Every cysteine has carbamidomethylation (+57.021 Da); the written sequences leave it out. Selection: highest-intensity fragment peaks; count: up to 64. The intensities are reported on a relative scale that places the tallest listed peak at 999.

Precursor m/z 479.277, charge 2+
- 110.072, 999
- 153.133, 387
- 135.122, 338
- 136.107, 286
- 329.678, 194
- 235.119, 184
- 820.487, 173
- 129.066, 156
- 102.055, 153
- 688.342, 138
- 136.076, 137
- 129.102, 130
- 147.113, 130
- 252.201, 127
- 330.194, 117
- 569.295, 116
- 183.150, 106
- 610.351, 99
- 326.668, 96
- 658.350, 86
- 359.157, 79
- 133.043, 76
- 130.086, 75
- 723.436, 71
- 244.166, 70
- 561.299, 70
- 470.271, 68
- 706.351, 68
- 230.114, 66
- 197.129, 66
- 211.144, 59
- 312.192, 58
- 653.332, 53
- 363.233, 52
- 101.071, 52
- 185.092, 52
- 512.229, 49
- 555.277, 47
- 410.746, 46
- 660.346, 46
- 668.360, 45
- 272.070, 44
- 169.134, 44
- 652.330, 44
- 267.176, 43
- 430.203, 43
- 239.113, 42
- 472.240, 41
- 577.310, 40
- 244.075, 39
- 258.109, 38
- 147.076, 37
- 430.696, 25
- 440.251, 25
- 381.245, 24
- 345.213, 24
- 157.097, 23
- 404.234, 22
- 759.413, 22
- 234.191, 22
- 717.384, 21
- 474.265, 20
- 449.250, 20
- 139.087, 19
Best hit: HPLTQEVK[Label:13C(6)]
Probability: 0.99
Theoretical neutral mass: 956.5387 Da
Source protein: Small ribosomal subunit protein bS6m (Mrps6, P58064)
Residues: 96-103
Species: Mus musculus
Precursor neutral mass: 956.539 Da
Stretches of unproven order: none
Annotation:
immonium Q 101.071
immonium E 102.055
immonium H 110.072
y1-H2O 135.122
y1-NH3 136.107
y1 153.133
int(PL-CO) 183.150
int(PL) 211.144
int(TQ) 230.114
y2-H2O 234.191
b2 235.119
y2 252.201
int(QE) 258.109
int(PLT) 312.192
b3-H2O 330.194
int(TQE) 359.157
y3-H2O 363.233
y3 381.245
y7++ 410.746
int(PLTQ) 440.251
b4 449.250
p-H2O++ 470.271
int(LTQE) 472.240
int(PLTQE) 569.295
b5 577.310
y5 610.351
int(PLTQEV) 668.360
b6-H2O 688.342
b6 706.351
y6 723.436
y7 820.487

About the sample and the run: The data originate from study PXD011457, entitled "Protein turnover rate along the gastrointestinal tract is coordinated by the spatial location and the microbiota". Derived from Mus musculus. Sample details: treatment: germ-free. The proteins had been digested by trypsin. Fragmentation mode: HCD.